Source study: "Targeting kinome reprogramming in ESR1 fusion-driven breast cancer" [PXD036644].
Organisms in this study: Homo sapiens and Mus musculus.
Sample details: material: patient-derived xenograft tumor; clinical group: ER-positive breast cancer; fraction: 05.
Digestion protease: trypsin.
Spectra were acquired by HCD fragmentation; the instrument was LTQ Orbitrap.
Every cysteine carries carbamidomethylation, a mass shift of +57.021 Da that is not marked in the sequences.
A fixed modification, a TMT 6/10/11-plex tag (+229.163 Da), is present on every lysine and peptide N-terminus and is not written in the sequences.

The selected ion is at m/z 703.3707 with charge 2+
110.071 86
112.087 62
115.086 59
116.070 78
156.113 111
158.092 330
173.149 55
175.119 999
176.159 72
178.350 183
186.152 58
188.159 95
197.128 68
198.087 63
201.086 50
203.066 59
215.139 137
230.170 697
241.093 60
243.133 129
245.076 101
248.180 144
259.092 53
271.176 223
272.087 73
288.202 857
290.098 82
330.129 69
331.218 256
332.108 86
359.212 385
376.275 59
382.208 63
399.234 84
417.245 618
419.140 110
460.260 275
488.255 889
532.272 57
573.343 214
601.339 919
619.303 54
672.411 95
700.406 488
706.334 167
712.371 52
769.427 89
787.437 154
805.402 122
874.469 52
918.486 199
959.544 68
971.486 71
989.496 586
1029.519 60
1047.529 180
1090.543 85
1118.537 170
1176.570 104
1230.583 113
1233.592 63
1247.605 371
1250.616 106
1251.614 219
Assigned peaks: {"175.119": "y1", "288.202": "y2", "417.245": "y3", "532.272": "y4", "619.303": "y5", "706.334": "y6", "805.402": "y7", "918.486": "y8", "1047.529": "y9", "359.212": "b1", "488.255": "b2", "601.339": "b3", "700.406": "b4", "787.437": "b5", "874.469": "b6", "989.496": "b7", "1118.537": "b8", "158.092": "y1-NH3", "271.176": "y2-NH3", "399.234": "y3-H2O", "1029.519": "y9-H2O", "769.427": "b5-H2O", "971.486": "b7-H2O", "331.218": "a1", "460.260": "a2", "573.343": "a3", "672.411": "a4", "1090.543": "a8", "203.066": "int(SD)", "215.139": "int(EL-CO)", "243.133": "int(EL)", "245.076": "int(DE)", "272.087": "int(SSD-H2O)", "290.098": "int(SSD)", "332.108": "int(SDE)", "419.140": "int(SSDE)", "112.087": "R-NH3 immonium", "230.170": "intact tag"}
Rank 1: EELVSSDELR
Certainty: very high
Other contenders: none found
Mods: only the fixed ones | Share of listed intensity explained: 80% | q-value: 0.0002 | Organism: Homo sapiens | Measured neutral mass: 1404.727 Da